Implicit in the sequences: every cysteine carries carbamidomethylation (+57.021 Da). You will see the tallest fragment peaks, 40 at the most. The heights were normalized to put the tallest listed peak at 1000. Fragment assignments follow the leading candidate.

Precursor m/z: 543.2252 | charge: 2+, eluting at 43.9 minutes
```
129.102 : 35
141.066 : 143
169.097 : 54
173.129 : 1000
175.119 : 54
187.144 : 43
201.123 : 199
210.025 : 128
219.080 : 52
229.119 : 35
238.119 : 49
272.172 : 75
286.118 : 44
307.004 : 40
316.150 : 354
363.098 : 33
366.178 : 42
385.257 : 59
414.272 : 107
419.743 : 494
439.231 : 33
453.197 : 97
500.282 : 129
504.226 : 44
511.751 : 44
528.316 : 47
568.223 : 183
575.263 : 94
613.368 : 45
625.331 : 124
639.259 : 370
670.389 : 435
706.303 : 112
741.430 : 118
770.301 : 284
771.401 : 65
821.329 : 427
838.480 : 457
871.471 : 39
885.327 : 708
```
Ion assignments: a2 (173.129), y7 (885.327), y7-CH4SO (821.329), y5 (639.259), b3 (316.150), y6 (770.301), b2 (201.123), y4 (568.223), y6-CH4SO (706.303), y3 (453.197), y5-CH4SO (575.263), y1 (175.119), y4-CH4SO (504.226), int(LD) (229.119)
Best candidate: SLDMADM[+15.9949]MR 50% or SLDMADMM[+15.9949]R 45%
Positional isomers that this scan does not fully resolve.
Protein: Fructose-1,6-bisphosphate aldolase/phosphatase (fbp, A0A916NZ79)
Position in protein: 321-329
Neutral mass: 1084.436 Da

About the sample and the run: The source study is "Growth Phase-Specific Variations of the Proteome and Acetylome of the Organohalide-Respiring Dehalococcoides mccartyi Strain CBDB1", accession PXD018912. Origin (species): Dehalococcoides mccartyi CBDB1. Sample details: strain: CBDB1; material: cells; medium: carbonate-buffered synthetic medium with acetate, hydrogen and 1,2,3-trichlorobenzene. Cleaved with trypsin.